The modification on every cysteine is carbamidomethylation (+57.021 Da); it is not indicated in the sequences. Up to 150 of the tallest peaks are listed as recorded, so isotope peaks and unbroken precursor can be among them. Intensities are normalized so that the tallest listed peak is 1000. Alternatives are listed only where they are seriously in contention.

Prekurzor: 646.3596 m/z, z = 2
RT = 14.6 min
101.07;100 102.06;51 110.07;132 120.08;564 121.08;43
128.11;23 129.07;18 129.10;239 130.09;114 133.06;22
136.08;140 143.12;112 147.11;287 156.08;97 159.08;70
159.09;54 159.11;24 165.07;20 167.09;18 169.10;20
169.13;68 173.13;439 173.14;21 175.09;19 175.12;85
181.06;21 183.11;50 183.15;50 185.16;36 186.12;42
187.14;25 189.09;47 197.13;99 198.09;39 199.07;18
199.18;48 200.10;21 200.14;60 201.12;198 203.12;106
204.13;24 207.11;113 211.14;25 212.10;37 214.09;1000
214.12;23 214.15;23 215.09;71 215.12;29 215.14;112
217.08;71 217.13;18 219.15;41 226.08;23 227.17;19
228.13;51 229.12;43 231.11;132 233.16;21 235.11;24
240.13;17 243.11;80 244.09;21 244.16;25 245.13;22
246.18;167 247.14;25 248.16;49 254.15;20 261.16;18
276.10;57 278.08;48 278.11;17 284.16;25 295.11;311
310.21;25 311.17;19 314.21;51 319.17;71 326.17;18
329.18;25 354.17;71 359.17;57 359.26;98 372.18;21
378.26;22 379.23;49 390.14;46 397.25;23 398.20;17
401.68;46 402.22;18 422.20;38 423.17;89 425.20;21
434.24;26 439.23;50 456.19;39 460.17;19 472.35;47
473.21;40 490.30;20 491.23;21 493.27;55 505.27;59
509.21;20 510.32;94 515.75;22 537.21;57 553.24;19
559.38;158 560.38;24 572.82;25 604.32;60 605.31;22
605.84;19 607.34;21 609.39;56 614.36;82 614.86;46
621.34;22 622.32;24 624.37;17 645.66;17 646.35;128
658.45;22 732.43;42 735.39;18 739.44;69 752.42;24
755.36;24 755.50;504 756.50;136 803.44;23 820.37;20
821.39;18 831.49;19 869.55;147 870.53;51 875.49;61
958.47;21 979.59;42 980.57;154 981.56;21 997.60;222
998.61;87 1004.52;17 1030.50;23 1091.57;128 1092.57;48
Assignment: FM[+15.9949]QNPVSILVK
Est. probability: 0.99
Chemical formula: C59H98N14O16S; Calculated monoisotopic mass: 1290.7006 Da; Mass error: +3.1 ppm; Cleavages seen: 10 of 10; Species: Dictyostelium discoideum; Observed mass: 1290.705 Da; Order taken from the database: none
Identified fragments: 101.07: imm(Q) | 120.08: imm(F) | 121.08: imm(F) isotope | 129.10: y1-H2O | 130.09: y1-NH3 | 147.11: y1 | 231.11: b2-CH4SO | 246.18: y2 | 284.16: int. PVS | 295.11: b2 | 311.17: int. NPV | 314.21: int. SIL | 359.17: b3-CH4SO | 359.26: y3 | 378.26: y7++ | 390.14: int. M[+15.9949]QN | 398.20: int. NPVS | 423.17: b3 | 439.23: int. QNPV | 472.35: y4 | 473.21: b4-CH4SO | 490.30: y9-H2O++ | 509.21: a4 | 510.32: int. PVSIL | 537.21: b4 | 559.38: y5 | 560.38: y5 isotope | 572.82: y10++ | 609.39: int. PVSILV | 658.45: y6 | 755.50: y7 | 756.50: y7 isotope | 820.37: b7 | 869.55: y8 | 979.59: y9-H2O | 980.57: y9-NH3 | 997.60: y9 | 998.61: y9 isotope

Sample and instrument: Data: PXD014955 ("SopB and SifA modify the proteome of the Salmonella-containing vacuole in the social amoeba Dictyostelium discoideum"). Species listed for the study: Dictyostelium discoideum and Salmonella enterica subsp. enterica serovar Typhimurium str. 14028S. Recorded for this sample: fraction: gel slice 6. The protease used was trypsin. MS/MS on Q Exactive, fragmentation by HCD.